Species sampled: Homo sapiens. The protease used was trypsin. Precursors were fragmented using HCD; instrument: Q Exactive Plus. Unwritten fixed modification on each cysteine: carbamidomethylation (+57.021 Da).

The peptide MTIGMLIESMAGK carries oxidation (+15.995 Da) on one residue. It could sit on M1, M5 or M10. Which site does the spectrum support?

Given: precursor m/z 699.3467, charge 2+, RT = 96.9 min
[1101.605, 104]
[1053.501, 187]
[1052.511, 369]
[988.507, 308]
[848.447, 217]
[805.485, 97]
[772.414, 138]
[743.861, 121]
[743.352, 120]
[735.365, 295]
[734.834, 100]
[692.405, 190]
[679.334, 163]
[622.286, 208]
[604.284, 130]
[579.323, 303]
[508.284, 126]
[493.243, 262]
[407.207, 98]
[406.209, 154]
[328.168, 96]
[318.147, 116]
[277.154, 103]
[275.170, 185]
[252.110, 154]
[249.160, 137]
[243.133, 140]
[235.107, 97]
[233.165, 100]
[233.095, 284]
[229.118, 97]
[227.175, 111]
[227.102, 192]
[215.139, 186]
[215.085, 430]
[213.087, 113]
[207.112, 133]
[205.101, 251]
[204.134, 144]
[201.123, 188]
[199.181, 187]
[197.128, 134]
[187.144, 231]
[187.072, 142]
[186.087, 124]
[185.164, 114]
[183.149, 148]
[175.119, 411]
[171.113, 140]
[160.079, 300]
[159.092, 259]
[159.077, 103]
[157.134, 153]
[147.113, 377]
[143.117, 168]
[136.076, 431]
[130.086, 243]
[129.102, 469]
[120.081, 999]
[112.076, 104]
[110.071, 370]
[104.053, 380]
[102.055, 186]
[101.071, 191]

Modification site M5, peptide MTIGM[Oxidation]LIESMAGK. b2 at 233.095 and y10 at 1052.511: consistent with M5, not with M1. Ion(s) y5 at 493.243, y7 at 735.365 and y8 at 848.447: match for M5, no match for M10.

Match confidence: 99%
Ion assignments: 147.11: y1; 204.13: y2; 275.17: y3; 406.21: y4; 493.24: y5; 622.29: y6; 735.37: y7; 848.45: y8; 1052.51: y10; 233.10: b2; 129.10: y1-H2O; 130.09: y1-NH3; 988.51: y10-CH4SO; 215.09: b2-H2O; 328.17: b3-H2O; 205.10: a2; 318.15: internal IGM[Oxidation]; 102.06: immonium E; 104.05: immonium M